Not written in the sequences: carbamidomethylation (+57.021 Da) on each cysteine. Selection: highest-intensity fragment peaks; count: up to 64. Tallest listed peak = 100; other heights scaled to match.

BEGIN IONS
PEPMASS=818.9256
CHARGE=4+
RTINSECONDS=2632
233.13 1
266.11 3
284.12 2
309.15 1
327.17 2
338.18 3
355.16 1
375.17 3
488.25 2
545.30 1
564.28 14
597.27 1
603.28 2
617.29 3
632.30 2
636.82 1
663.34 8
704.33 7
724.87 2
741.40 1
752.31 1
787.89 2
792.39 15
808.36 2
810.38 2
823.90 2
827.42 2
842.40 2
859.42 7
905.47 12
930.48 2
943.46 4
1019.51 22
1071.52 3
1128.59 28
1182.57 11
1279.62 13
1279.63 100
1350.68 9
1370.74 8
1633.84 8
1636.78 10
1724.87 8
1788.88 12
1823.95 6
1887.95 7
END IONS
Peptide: EKVVGIDLGTTNSAVAAM(ox)EGGKPTIITNAEGGR
How sure: strong
PTMs: oxidation on M18
Formula: C137H234N40O50S
Mass error: +0.5 ppm
Explained intensity: 27%
Backbone bonds with an ion: 8 of 32
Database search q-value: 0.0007
Order taken from the database: E1-A14, M18-E19, G20-K22, P23-I26, N28-R33
Labelled peaks:
m/z 603.28: y6
m/z 704.33: y7
m/z 823.90: y16++
m/z 827.42: y17-CH4SO++
m/z 859.42: y17++
m/z 943.46: b19-NH3++
m/z 1071.52: y22-H2O++
m/z 1128.59: y11
m/z 1370.74: y14
m/z 1724.87: y18-CH4SO
m/z 1788.88: y18
m/z 1823.95: y19-CH4SO
m/z 1887.95: y19

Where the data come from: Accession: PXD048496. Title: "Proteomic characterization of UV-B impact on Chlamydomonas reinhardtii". Origin (species): Chlamydomonas reinhardtii. Sample details: material: cells, membrane-enriched pellet; treatment: UV-B; time: 16 h; medium: High Salt Medium. Enzyme used for proteolysis: trypsin. Acquired on Q Exactive HF.